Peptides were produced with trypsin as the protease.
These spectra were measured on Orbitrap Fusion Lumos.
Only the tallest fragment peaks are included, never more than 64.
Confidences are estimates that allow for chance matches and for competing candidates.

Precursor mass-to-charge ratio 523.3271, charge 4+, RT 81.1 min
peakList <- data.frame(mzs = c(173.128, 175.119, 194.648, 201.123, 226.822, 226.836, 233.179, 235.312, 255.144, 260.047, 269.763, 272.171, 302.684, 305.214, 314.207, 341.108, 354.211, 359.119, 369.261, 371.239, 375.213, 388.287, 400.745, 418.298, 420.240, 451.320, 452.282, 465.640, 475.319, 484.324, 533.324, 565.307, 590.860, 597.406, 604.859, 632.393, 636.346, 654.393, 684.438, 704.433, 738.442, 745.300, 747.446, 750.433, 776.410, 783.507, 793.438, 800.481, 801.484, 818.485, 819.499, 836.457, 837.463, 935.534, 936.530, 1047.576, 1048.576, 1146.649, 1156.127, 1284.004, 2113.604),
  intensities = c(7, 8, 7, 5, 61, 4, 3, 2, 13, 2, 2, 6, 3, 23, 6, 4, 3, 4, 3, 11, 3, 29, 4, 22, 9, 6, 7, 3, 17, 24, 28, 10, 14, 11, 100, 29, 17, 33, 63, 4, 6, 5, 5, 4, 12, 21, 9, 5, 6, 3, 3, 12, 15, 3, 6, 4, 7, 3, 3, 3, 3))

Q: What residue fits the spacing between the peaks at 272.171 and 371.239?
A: Taking the difference yields 99.068, in agreement with valine (V), residue mass 99.068.

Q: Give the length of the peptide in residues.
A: Residues: 14.

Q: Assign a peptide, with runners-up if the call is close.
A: [TMTpro]-LGEGDK[TMTpro]VVSLIVPR
Match probability: 99%

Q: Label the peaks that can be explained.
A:
175.119	y(1)+
272.171	y(2)+
371.239	y(3)+
484.324	y(4)+
597.406	y(5)+
684.438	y(6)+
783.507	y(7)+
418.298	b(1)+
475.319	b(2)+
776.410	b(5)+
604.859	b(6)++
654.393	b(7)++
747.446	b(9)++
255.144	y(2)-NH3+
354.211	y(3)-NH3+
738.442	b(9)-H2O++
173.128	internal-SL-CO
201.123	internal-SL
314.207	internal-SLI
359.119	internal-GEGD
305.214	whole tag

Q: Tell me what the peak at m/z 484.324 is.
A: Peak at m/z 484.324, assigned y(4)+: the last 4 residues (IVPR), charge 1+.